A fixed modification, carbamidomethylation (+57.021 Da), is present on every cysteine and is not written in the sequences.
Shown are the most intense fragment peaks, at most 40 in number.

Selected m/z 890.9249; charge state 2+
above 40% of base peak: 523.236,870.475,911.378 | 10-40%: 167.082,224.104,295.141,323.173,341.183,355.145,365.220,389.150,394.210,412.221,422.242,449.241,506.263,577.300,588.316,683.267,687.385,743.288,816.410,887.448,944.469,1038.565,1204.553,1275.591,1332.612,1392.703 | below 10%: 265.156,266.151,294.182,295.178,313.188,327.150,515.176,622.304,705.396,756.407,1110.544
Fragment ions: 265.156 [y(2)], 266.151 [PAP internal], 294.182 [PPV internal], 341.183 [GPSV internal], 355.145 [CPP internal], 365.220 [APPV internal], 389.150 [b(3)], 422.242 [PPVAG internal], 449.241 [y(4)], 506.263 [y(5)], 515.176 [CPPC internal], 523.236 [PPCPA internal], 577.300 [y(6)], 743.288 [b(6)], 870.475 [y(9)], 911.378 [b(8)], 1038.565 [y(11)], 1204.553 [b(11)], 1275.591 [b(12)], 1332.612 [b(13)], 1392.703 [y(14)]
Rank 1: VECPPCPAPPVAGPSVF - very likely
PTMs: only the fixed ones | Elemental formula: C80H121N19O23S2 | Calculated monoisotopic mass: 1779.8324 Da | Matched intensity: 67% | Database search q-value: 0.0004 | Protein: Immunoglobulin heavy constant gamma 2 (IGHG2, P01859) | Residues: 104-120 | Termini: one end was not made by the enzyme

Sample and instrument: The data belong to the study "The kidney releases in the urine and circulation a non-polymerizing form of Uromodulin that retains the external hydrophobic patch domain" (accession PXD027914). The sample was sourced from Homo sapiens. Sample details: method: Orbitrap Fusion Lumos, chymotrypsin digest, EThcD. enzyme=chymotrypsin. Fragmentation technique: HCD.